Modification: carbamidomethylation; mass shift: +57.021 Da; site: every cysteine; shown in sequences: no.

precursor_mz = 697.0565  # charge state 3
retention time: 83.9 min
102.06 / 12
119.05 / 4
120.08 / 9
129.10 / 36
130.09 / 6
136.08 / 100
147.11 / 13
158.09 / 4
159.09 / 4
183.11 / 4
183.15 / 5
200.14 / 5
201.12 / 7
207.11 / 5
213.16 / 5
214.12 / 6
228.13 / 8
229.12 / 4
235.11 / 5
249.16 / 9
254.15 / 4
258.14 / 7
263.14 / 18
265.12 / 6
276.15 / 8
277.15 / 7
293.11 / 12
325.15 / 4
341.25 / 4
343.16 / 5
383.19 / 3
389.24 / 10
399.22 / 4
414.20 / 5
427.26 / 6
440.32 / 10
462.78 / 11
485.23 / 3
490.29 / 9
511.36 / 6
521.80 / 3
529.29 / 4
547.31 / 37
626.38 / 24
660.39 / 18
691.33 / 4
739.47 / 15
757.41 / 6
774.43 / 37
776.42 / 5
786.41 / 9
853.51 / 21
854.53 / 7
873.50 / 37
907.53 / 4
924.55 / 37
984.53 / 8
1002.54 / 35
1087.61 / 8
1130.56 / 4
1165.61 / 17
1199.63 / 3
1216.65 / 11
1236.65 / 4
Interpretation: KVLVADINAYEVNLGTLEK
Reliability: firm, 99%
Close rivals: none found
Elemental formula: C94H157N23O30
Calculated monoisotopic mass: 2088.1467 Da
Error: +0.5 ppm
Bond coverage: 16 of 18
Order not shown by the fragments: K1-L3
Fragment matches: 147.11 -> y1, 276.15 -> y2, 389.24 -> y3, 490.29 -> y4, 547.31 -> y5, 660.39 -> y6, 774.43 -> y7, 873.50 -> y8, 1002.54 -> y9, 1165.61 -> y10, 1236.65 -> y11, 341.25 -> b3, 440.32 -> b4, 511.36 -> b5, 626.38 -> b6, 739.47 -> b7, 853.51 -> b8, 427.26 -> b8++, 924.55 -> b9, 462.78 -> b9++, 1087.61 -> b10, 1216.65 -> b11, 129.10 -> y1-H2O, 130.09 -> y1-NH3, 258.14 -> y2-H2O, 529.29 -> y5-H2O, 757.41 -> y7-NH3, 984.53 -> y9-H2O, 1199.63 -> b11-NH3, 200.14 -> int(IN-CO), 201.12 -> int(DI-CO), 207.11 -> int(AY-CO), 213.16 -> int(VL), 214.12 -> int(VN), 228.13 -> int(IN), 229.12 -> int(DI), 235.11 -> int(AY), 265.12 -> int(YE-CO), 293.11 -> int(YE), 343.16 -> int(DIN), 399.22 -> int(LVAD), 414.20 -> int(ADIN), 102.06 -> immonium E, 136.08 -> immonium Y

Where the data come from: Origin (species): Marchantia polymorpha. The sample: run type: fraction series; material: thallus with rhizoids; pooled conditions: Tak-1, Tak-2, Mpfer-1, Mpmri-1; extract: strong cation exchange fractionation; fraction: SCX fraction 8. Proteins were subjected to digestion with trypsin. Fragment spectra were generated by HCD and measured on Q Exactive Plus.